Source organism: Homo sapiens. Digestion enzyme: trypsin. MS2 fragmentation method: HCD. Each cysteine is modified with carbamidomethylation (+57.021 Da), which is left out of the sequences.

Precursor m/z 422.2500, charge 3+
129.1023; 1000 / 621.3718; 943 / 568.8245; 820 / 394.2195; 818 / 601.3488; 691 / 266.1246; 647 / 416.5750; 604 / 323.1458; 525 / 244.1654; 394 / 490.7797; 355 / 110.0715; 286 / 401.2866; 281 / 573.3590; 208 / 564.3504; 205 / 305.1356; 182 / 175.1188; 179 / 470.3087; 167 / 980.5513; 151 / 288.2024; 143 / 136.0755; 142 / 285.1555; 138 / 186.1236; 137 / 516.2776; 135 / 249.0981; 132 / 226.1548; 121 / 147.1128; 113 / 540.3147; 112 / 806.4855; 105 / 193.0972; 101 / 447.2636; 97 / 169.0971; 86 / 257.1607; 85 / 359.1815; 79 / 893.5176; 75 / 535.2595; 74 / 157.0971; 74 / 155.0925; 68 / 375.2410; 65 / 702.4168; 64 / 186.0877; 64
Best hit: KGVSSGKGYILR, probability 99%
Modified residues: none | Elemental formula: C56H97N17O16 | Calculated mass: 1263.7299 Da | Precursor error: -1.4 ppm | Intensity explained: 54% | Cleavages seen: 11 of 11 | Organism: Homo sapiens | Neutral mass: 1263.728 Da | Residues whose order the peaks leave open: none
Marked peaks: 129.1023 GV-CO internal; 136.0755 immonium Y; 157.0971 GV internal; 169.0971 b_2-NH3; 175.1188 y_1; 186.1236 b_2; 288.2024 y_2; 375.2410 y_6 2+; 401.2866 y_3; 416.5750 parent-NH3 3+; 447.2636 y_8 2+; 490.7797 y_9 2+; 516.2776 b_6; 540.3147 y_10 2+; 564.3504 y_4; 568.8245 y_11 2+; 621.3718 y_5; 806.4855 y_7; 893.5176 y_8; 980.5513 y_9